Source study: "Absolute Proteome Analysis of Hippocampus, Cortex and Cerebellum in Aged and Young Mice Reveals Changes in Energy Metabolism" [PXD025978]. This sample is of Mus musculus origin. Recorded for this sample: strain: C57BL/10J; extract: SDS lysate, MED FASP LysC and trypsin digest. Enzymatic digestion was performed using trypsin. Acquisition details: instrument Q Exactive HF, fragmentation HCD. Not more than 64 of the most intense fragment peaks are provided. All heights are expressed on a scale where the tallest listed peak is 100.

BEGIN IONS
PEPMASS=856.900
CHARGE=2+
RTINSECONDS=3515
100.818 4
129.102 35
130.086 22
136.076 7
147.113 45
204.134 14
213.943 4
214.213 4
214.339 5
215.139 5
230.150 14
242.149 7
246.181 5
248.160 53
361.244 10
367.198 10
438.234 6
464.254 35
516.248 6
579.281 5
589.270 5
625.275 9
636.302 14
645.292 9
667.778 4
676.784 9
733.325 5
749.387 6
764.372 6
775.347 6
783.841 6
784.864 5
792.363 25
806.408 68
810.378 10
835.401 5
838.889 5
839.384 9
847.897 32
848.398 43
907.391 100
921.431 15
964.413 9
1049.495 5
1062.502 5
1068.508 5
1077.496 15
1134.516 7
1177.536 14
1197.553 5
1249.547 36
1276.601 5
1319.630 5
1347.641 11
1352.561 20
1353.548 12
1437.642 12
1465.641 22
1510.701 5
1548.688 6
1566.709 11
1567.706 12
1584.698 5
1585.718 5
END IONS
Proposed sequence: GSSQREFN[Deamidated]GLGDCLTK
Assignment confidence: confident, 99%
Next best: none in contention
PTMs: deamidation on N8
Elemental formula: C70H113N21O27S
Intensity explained: 79%
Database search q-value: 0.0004
Species: Mus musculus
Measured neutral mass: 1711.785 Da
Residues whose order the peaks leave open: G1-S2, S3-R5
What each peak is:
907.39,b8
806.41,y8
248.16,y2
147.11,y1
848.40,precursor-H2O++ iso1
1249.55,b12
464.25,y4
129.10,y1-H2O
847.90,precursor-H2O++
792.36,b7
1465.64,b14
130.09,y1-NH3
1352.56,b13
921.43,y9
1077.50,b10
636.30,y6
230.15,y2-H2O
1437.64,a14
361.24,y3
645.29,b6
625.28,b12++
676.78,b13++
964.41,b9
1134.52,b11
764.37,a7
516.25,b5
1548.69,b15-H2O
775.35,b7-NH3
783.84,b15++
749.39,y7
1068.51,y10
215.14,internal LT
784.86,y14++
1049.50,a10
579.28,y5
733.33,b14++
1197.55,y11
667.78,b13-H2O++